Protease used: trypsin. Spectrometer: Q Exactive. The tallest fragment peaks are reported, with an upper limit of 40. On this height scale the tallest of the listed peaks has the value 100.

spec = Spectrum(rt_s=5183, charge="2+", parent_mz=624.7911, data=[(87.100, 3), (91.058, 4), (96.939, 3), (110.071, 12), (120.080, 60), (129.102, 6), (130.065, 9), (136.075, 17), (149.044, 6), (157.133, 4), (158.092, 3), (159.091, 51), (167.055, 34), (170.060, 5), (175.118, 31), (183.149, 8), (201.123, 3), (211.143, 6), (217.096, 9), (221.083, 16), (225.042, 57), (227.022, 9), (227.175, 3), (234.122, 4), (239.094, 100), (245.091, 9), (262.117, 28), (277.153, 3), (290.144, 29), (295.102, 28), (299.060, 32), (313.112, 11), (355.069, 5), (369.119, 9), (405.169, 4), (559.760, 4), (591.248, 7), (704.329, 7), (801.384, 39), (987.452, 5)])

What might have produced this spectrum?
FNWPLWDDR 99%

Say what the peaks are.
y1 = 175.118, y2 = 290.144, y3 = 405.169, y4 = 591.248, y5 = 704.329, y6 = 801.384, y7 = 987.452, b2 = 262.117, y1-NH3 = 158.092, b2-NH3 = 245.091, a2 = 234.122, internal PL-CO = 183.149, internal PL = 211.143, immonium F = 120.080, immonium W = 159.091

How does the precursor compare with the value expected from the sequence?
Expected m/z 624.7935; deviation -3.8 ppm.

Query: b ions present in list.
b2.